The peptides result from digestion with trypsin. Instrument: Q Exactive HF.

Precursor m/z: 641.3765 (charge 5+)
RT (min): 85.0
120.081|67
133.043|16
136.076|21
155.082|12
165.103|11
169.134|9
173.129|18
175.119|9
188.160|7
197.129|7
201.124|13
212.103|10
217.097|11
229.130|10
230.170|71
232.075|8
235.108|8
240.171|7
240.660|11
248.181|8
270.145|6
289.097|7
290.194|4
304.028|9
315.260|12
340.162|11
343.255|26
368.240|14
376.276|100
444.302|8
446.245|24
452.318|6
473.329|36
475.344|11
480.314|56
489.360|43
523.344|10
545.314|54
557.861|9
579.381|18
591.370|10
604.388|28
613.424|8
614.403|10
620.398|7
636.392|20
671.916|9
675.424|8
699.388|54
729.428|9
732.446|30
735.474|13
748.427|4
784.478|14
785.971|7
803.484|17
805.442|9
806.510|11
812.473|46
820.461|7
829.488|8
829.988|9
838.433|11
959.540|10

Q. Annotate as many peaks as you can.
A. y1 +K[+229.1629] at 376.28, y2 +P at 473.33, y3 +F at 620.40, y5^2 +HK[+229.1629] at 557.86, y6^2 +L at 614.40, y7^2 +D at 671.92, y8^2 +D at 729.43, y9^2 +L at 785.97, y10^2 +S at 829.49, y16^3 at 748.43, b1 +[+229.1629]-L at 343.26, b2 +H at 480.31, b2^2 at 240.66, b3 +V at 579.38, b3^2 at 290.19, b5 +VG at 735.47, b5^2 at 368.24, b6 +A at 806.51, a1 at 315.26, a2 at 452.32, PGG internal at 212.10, PGGQ internal at 340.16, immonium F at 120.08, whole tag at 230.17, y10^2 iso1 at 829.99

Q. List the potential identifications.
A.
1. [+229.1629]-LHVVGAPGGQSLSLSLDDLHK[+229.1629]FPK[+229.1629] (confidence 0.99)